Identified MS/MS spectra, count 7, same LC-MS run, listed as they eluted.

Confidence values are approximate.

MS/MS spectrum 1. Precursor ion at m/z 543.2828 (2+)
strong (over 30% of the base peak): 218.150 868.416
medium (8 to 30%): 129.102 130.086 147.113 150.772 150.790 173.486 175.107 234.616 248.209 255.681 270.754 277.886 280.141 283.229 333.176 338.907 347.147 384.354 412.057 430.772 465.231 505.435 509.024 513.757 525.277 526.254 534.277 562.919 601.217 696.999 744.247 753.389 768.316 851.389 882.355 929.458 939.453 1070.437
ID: RPAAEVEDAK (confident, 99%)
Precursor mass error: -0.2 ppm; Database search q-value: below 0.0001; Order not fixed by the main ion series: P2-E5, V6-E7
Labelled peaks:
mz,ion
147.113,y1
218.150,y2
333.176,y3
929.458,y9
465.231,y9++
525.277,b5
753.389,b7
868.416,b8
939.453,b9
129.102,y1-H2O
130.086,y1-NH3
851.389,b8-NH3
534.277,precursor-H2O++

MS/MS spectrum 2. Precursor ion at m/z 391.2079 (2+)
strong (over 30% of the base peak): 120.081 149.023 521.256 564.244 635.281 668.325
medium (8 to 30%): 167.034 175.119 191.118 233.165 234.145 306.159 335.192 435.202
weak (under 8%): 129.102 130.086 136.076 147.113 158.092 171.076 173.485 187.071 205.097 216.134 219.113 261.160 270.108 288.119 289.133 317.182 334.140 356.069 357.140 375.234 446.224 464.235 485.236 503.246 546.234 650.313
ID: IFGETSK (confident, 99%)
Precursor mass error: -0.7 ppm; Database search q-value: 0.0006; Order not fixed by the main ion series: none
Labelled peaks:
mz,ion
147.113,y1
234.145,y2
335.192,y3
464.235,y4
521.256,y5
668.325,y6
261.160,b2
129.102,y1-H2O
130.086,y1-NH3
216.134,y2-H2O
317.182,y3-H2O
446.224,y4-H2O
503.246,y5-H2O
650.313,y6-H2O
233.165,a2
187.071,internal GE
205.097,internal FG
270.108,internal GET-H2O
288.119,internal GET
334.140,internal FGE
120.081,immonium F

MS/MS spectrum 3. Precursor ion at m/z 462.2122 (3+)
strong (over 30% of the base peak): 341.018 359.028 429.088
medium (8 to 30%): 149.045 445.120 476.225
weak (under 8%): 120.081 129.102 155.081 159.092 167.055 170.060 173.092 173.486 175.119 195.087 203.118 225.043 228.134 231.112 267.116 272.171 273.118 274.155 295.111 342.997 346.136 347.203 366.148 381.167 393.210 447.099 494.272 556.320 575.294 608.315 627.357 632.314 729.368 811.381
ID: WGHM[+15.9949]QPGVWDR (probable, 90%)
Precursor mass error: +0.4 ppm; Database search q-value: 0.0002; Order not fixed by the main ion series: W1-H3, M4-Q5, W9-D10
Labelled peaks:
mz,ion
175.119,y1
476.225,y3
575.294,y4
632.314,y5
729.368,y6
381.167,b3
273.118,y2-NH3
159.092,immonium W

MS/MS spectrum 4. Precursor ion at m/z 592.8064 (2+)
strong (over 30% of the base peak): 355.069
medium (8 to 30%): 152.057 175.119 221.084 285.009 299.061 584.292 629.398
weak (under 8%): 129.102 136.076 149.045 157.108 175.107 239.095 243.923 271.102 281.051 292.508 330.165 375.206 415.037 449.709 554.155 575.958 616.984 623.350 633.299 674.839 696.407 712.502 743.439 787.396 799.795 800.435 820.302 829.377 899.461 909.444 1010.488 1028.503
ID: REFEALYTR (confident, 99%)
Precursor mass error: -0.3 ppm; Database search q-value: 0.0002; Order not fixed by the main ion series: F3-E4, L6-Y7
Labelled peaks:
mz,ion
175.119,y1
623.350,y5
899.461,y7
1028.503,y8
633.299,b5
909.444,b7
1010.488,b8
157.108,y1-H2O
584.292,precursor-NH3++
136.076,immonium Y

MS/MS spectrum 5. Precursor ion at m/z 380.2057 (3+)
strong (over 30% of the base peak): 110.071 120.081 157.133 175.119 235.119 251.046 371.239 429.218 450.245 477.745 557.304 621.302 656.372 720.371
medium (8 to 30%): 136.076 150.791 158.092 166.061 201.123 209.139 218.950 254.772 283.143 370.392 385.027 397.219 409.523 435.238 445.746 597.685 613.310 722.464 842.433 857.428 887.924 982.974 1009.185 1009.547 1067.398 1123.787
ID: ALPHVADM[+15.9949]LR (confident, 99%)
Precursor mass error: -1.0 ppm; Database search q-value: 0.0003; Order not fixed by the main ion series: A1-L2, A6-D7, M8-L9
Labelled peaks:
mz,ion
175.119,y1
435.238,y3
621.302,y5
720.371,y6
857.428,y7
429.218,y7++
477.745,y8++
158.092,y1-NH3
371.239,y3-CH4SO
557.304,y5-CH4SO
656.372,y6-CH4SO
397.219,y7-CH4SO++
445.746,y8-CH4SO++
157.133,a2
110.071,immonium H

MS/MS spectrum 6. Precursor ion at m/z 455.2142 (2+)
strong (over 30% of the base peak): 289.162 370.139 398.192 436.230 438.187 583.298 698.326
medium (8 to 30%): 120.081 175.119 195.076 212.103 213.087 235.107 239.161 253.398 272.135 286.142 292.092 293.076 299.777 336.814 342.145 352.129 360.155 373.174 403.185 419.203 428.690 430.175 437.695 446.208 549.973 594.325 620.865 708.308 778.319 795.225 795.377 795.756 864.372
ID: NPDFFNR (confident, 99%)
Precursor mass error: -0.2 ppm; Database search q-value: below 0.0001; Order not fixed by the main ion series: none
Labelled peaks:
mz,ion
175.119,y1
289.162,y2
436.230,y3
583.298,y4
698.326,y5
795.377,y6
398.192,y6++
212.103,b2
272.135,y2-NH3
419.203,y3-NH3
195.076,b2-NH3
446.208,precursor-H2O++
213.087,internal PD
360.155,internal PDF
120.081,immonium F

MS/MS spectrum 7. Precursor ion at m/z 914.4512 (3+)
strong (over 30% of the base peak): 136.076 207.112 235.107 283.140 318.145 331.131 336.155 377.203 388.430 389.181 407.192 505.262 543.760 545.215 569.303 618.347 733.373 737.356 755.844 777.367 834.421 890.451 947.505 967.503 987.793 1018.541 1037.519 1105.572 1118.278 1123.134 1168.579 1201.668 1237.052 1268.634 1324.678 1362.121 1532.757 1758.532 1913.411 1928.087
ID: AYTAPGQAGPVALEM[+15.9949]YSALTDIQTEK (probable, 90%)
Precursor mass error: +1.9 ppm; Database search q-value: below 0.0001; Order not fixed by the main ion series: A1-Y2, P5-M15, T24-K26
Labelled peaks:
mz,ion
377.203,y3
505.262,y4
618.347,y5
733.373,y6
834.421,y7
947.505,y8
1018.541,y9
1105.572,y10
1268.634,y11
235.107,b2
336.155,b3
407.192,b4
318.145,b3-H2O
389.181,b4-H2O
207.112,a2
283.140,internal PGQ
136.076,immonium Y

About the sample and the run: Material from Chlamydomonas reinhardtii was analysed. The sample: material: soluble secretome of mating gametes; extract: SDS-PAGE gel slice, tryptic digest. For digestion, trypsin was used. Instrument = Orbitrap Fusion.